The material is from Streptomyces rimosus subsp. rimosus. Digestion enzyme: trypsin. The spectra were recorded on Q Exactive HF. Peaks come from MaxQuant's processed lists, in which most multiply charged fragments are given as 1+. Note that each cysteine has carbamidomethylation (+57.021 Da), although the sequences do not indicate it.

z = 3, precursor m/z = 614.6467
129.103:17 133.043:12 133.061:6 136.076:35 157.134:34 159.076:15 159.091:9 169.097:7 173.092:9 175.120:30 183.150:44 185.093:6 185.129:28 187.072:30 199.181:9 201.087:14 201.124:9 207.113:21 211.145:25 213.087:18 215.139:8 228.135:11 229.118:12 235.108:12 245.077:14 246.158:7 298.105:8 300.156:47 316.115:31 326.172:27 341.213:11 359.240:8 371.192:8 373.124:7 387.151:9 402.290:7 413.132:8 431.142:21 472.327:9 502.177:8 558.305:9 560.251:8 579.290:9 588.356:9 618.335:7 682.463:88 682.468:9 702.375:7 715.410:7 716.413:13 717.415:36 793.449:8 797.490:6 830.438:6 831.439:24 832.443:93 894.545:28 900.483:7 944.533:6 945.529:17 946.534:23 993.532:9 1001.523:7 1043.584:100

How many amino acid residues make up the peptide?
Length: 16 residues.

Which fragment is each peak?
{"133.043": "immonium C(cam)", "175.120": "y1", "228.135": "b2", "246.158": "y2", "359.240": "y3", "472.327": "y4", "560.251": "b5", "682.463": "y6", "797.490": "y7", "894.545": "y8"}

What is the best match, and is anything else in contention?
VQCTALDCPDPLLLAR
Match confidence: very strong
Other candidates: none

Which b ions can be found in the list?
b2 and b5.

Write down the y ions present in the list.
y1, y2, y3, y4, y6, y7 and y8.